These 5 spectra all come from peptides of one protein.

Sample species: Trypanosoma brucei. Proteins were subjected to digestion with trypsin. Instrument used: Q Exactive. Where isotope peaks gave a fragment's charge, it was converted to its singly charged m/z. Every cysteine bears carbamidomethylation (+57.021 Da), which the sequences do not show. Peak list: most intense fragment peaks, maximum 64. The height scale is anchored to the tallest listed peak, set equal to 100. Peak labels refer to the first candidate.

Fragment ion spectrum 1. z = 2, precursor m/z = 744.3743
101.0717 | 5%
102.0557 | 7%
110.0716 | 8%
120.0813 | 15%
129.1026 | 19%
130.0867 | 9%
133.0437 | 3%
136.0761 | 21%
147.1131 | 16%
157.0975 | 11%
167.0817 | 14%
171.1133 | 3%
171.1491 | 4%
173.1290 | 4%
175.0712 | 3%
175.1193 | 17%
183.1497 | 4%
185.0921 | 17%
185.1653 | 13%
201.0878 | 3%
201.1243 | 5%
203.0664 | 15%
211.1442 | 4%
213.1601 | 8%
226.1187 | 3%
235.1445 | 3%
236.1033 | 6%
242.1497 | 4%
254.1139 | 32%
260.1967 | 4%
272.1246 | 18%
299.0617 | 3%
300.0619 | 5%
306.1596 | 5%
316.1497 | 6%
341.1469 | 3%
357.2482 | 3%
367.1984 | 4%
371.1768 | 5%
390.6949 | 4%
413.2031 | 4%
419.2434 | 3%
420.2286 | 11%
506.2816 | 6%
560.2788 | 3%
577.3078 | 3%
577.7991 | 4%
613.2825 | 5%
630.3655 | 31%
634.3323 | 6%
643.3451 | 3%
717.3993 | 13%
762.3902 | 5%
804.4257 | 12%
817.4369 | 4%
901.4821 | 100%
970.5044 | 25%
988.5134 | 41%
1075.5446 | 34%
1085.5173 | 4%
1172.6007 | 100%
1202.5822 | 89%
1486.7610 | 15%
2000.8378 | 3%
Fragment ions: 147.1131 y_1 +K, 260.1967 y_2 +I, 420.2286 y_3 +C, 630.3655 y_5 +PL, 717.3993 y_6 +S, 804.4257 y_7 +S, 901.4821 y_8 +P, 988.5134 y_9 +S, 1075.5446 y_10 +S, 1172.6007 y_11 +P, 643.3451 y_12++ +L, 203.0664 b_2 +SD, 316.1497 b_3 +L, 413.2031 b_4 +P, 129.1026 y_1-H2O, 130.0867 y_1-NH3, 970.5044 y_9-H2O, 577.7991 y_11-H2O++, 175.0712 a_2, 157.0975 internal PS-CO, 167.0817 internal PS-H2O, 183.1497 internal LP-CO, 185.0921 internal PS, 211.1442 internal LP, 254.1139 internal PSS-H2O, 272.1246 internal PSS, 371.1768 internal PLC, 133.0437 immonium C(cam)
Leading candidate: SDLPSSPSSPLCIK (99%)

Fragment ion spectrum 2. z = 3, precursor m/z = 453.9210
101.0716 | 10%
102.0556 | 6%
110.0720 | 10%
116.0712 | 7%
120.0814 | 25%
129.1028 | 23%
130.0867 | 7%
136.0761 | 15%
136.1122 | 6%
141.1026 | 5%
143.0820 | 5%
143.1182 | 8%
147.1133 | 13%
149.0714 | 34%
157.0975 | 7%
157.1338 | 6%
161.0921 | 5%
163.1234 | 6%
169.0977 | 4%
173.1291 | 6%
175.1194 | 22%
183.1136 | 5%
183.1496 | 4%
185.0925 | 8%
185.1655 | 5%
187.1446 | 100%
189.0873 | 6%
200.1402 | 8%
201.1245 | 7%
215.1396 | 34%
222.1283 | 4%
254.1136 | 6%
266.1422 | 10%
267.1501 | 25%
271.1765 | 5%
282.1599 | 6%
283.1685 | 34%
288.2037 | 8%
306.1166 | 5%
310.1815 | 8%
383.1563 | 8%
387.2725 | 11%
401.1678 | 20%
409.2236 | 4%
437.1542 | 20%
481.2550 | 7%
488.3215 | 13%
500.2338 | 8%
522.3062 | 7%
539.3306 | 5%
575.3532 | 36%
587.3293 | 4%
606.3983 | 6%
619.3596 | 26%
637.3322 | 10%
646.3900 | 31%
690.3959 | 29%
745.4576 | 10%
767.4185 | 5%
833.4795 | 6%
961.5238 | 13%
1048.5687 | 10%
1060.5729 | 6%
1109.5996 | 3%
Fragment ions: 175.1194 y_1 +R, 288.2037 y_2 +L, 387.2725 y_3 +V, 488.3215 y_4 +T, 575.3532 y_5 +S, 646.3900 y_6 +A, 745.4576 y_7 +V, 1048.5687 y_10 +SSE, 215.1396 b_2 +TL, 271.1765 y_2-NH3, 187.1446 a_2, 401.1678 internal PSSE, 500.2338 internal PSSEV, 102.0556 immonium E
Leading candidate: TLPSSEVASTVLR (99%)

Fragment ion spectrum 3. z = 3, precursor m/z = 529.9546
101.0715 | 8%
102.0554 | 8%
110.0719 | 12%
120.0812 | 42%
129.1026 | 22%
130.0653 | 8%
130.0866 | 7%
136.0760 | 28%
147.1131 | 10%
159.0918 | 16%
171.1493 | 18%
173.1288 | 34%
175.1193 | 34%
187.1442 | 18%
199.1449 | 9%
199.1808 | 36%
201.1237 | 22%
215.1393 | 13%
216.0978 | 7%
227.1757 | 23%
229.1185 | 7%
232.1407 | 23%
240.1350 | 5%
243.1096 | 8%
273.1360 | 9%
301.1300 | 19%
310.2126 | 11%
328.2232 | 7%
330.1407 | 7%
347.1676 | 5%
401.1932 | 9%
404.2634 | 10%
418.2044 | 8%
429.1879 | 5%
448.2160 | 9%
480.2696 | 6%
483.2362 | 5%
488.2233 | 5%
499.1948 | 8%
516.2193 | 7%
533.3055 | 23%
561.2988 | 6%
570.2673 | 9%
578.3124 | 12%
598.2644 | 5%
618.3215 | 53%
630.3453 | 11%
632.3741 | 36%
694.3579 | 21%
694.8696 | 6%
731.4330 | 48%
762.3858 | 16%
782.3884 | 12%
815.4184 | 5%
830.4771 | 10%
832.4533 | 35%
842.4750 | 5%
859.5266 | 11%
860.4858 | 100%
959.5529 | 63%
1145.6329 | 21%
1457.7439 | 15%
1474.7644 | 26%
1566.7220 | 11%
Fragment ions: 175.1193 y_1 +R, 404.2634 y_3 +TK, 533.3055 y_4 +E, 632.3741 y_5 +V, 860.4858 y_7 +EV, 959.5529 y_8 +V, 1145.6329 y_9 +W, 630.3453 y_10++ +N, 1474.7644 y_13 +SGA, 201.1237 b_2 +LS, 842.4750 y_7-H2O, 1457.7439 y_13-NH3, 240.1350 b_3-H2O, 173.1288 a_2, 171.1493 internal VV-CO, 199.1449 internal VV, 216.0978 internal SGA, 229.1185 internal VE, 243.1096 internal GAN, 273.1360 internal NW-CO, 301.1300 internal NW, 330.1407 internal SGAN, 429.1879 internal GANW, 102.0554 immonium E, 159.0918 immonium W
Leading candidate: LSGANWVEVVETKR (99%)

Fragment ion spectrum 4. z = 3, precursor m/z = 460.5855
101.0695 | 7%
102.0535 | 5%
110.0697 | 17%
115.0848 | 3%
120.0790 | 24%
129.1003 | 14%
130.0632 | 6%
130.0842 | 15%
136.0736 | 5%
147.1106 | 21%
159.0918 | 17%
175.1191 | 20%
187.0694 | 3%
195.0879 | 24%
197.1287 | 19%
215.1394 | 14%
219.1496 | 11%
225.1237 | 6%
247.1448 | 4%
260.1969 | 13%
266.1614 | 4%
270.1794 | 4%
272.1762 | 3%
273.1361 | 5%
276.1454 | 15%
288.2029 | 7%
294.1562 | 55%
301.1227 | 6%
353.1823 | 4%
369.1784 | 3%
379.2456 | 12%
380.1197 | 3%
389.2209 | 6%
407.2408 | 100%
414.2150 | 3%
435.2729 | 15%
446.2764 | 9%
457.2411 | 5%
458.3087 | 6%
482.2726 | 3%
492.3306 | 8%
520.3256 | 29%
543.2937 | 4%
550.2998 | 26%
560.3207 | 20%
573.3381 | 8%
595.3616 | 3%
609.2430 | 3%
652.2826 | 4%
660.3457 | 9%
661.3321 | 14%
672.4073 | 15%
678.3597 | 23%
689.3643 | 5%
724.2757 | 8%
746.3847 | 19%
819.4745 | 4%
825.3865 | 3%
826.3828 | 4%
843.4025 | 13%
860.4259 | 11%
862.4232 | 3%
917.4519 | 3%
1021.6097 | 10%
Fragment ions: 147.1106 y_1 +K, 260.1969 y_2 +L, 446.2764 y_3 +W, 560.3207 y_4 +N, 689.3643 y_5 +E, 746.3847 y_6 +G, 860.4259 y_7 +N, 195.0879 b_2 +HG, 294.1562 b_3 +V, 407.2408 b_4 +L, 520.3256 b_5 +L, 130.0842 y_1-NH3, 543.2937 y_4-NH3, 843.4025 y_7-NH3, 276.1454 b_3-H2O, 917.4519 b_9-NH3, 266.1614 a_3, 379.2456 a_4, 492.3306 a_5, 270.1794 internal GVL, 414.2150 internal NWL, 110.0697 immonium H, 159.0918 immonium W
Leading candidate: HGVLLNGENWLK (99%)

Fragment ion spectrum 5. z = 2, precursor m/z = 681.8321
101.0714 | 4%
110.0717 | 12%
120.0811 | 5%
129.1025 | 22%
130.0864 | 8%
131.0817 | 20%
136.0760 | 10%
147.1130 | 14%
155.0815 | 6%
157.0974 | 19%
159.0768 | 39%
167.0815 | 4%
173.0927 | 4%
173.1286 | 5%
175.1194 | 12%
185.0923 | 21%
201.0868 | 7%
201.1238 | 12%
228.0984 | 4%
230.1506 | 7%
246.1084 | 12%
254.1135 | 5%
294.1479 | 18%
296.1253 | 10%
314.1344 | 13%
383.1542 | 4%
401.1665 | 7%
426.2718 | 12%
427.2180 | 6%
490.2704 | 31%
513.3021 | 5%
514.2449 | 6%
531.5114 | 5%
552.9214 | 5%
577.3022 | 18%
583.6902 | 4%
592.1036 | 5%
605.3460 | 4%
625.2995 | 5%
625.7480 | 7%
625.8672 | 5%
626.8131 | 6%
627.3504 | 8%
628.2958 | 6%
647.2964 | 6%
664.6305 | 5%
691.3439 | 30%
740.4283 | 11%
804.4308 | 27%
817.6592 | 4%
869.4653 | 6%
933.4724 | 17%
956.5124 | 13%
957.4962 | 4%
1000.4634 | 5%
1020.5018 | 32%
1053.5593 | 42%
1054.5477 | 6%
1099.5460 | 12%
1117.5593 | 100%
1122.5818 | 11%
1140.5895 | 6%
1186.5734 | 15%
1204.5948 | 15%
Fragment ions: 147.1130 y_1 +K, 294.1479 y_2 +M[Oxidation], 490.2704 y_4 +PV, 577.3022 y_5 +S, 691.3439 y_6 +N, 804.4308 y_7 +L, 933.4724 y_8 +E, 1020.5018 y_9 +S, 1117.5593 y_10 +P, 1204.5948 y_11 +S, 159.0768 b_2 +SA, 246.1084 b_3 +S, 129.1025 y_1-H2O, 130.0864 y_1-NH3, 230.1506 y_2-CH4SO, 426.2718 y_4-CH4SO, 513.3021 y_5-CH4SO, 627.3504 y_6-CH4SO, 740.4283 y_7-CH4SO, 956.5124 y_9-CH4SO, 1053.5593 y_10-CH4SO, 1099.5460 y_10-H2O, 1140.5895 y_11-CH4SO, 1186.5734 y_11-H2O, 228.0984 b_3-H2O, 131.0817 a_2, 157.0974 internal SP-CO, 167.0815 internal SP-H2O, 185.0923 internal SP, 296.1253 internal PSE-H2O, 314.1344 internal PSE, 401.1665 internal SPSE, 427.2180 internal PSEL, 628.2958 internal PSELNS
Leading candidate: SASPSELNSPVM[Oxidation]K (99%)

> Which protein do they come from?
Flagellar attachment zone protein 1 conserved domain-containing protein (1F7.250, Q586D0).